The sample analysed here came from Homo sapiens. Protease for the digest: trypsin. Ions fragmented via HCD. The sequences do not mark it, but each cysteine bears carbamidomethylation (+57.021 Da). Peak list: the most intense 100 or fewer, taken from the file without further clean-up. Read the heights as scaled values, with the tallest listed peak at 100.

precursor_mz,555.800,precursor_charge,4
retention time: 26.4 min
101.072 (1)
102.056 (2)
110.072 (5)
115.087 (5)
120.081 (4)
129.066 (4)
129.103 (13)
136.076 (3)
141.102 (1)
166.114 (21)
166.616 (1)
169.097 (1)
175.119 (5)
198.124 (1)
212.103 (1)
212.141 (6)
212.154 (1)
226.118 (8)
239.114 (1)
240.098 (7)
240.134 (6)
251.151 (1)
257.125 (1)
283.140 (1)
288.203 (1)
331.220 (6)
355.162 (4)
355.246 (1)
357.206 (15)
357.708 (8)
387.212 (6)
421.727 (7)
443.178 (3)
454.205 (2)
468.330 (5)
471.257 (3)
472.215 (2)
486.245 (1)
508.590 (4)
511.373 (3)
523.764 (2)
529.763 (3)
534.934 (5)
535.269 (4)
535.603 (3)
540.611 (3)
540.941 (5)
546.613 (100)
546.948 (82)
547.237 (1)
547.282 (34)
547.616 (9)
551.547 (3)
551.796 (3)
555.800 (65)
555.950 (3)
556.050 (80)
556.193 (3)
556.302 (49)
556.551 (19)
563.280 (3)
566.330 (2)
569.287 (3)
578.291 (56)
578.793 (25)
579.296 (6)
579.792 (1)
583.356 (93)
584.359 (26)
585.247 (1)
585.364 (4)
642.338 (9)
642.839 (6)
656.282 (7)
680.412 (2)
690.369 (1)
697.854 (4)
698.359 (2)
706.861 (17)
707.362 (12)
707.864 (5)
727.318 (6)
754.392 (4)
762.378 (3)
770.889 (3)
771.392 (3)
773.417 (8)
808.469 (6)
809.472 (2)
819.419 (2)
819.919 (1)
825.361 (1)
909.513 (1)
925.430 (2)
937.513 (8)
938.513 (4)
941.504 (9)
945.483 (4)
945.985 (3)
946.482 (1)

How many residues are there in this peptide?
19 residues long.

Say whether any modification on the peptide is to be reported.
None.

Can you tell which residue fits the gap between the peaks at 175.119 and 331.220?
The distance between the peaks is 156.101, which fits the residue mass of arginine (R), 156.101.

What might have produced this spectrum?
RVVIDPQEKPSEEPLGDRR, very strong

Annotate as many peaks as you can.
m/z 101.072: Q immonium
m/z 102.056: E immonium
m/z 120.081: b2-NH3++
m/z 166.114: y2++
m/z 166.616: y2++ isotope
m/z 175.119: y1
m/z 198.124: internal PQ-CO
m/z 226.118: internal PQ
m/z 331.220: y2
m/z 355.162: internal PQE
m/z 355.246: b3
m/z 357.206: y6++
m/z 357.708: y6++ isotope
m/z 421.727: y7++
m/z 443.178: internal PSEE
m/z 468.330: b4
m/z 486.245: y8++
m/z 529.763: y9++
m/z 546.613: y14+++
m/z 546.948: y14+++ isotope
m/z 547.282: y14+++ 2nd isotope
m/z 547.616: y14+++ 3rd isotope
m/z 551.547: parent-NH3++++
m/z 551.796: parent-NH3++++ isotope
m/z 555.800: parent++++
m/z 556.050: parent++++ isotope
m/z 556.302: parent++++ 2nd isotope
m/z 556.551: parent++++ 3rd isotope
m/z 566.330: b5-NH3
m/z 569.287: y10-H2O++
m/z 578.291: y10++
m/z 578.793: y10++ isotope
m/z 579.296: y10++ 2nd isotope
m/z 579.792: y10++ 3rd isotope
m/z 583.356: b5
m/z 584.359: b5 isotope
m/z 585.364: b5 2nd isotope
m/z 642.338: y11++
m/z 642.839: y11++ isotope
m/z 680.412: b6
m/z 697.854: y12-H2O++
m/z 698.359: y12-H2O++ isotope
m/z 706.861: y12++
m/z 707.362: y12++ isotope
m/z 707.864: y12++ 2nd isotope
m/z 754.392: b13++
m/z 762.378: y13-NH3++
m/z 770.889: y13++
m/z 771.392: y13++ isotope
m/z 808.469: b7
m/z 809.472: b7 isotope
m/z 819.419: y14++
m/z 819.919: y14++ isotope
m/z 909.513: a8
m/z 937.513: b8
m/z 938.513: b8 isotope
m/z 945.483: b17++
m/z 945.985: b17++ isotope
m/z 946.482: b17++ 2nd isotope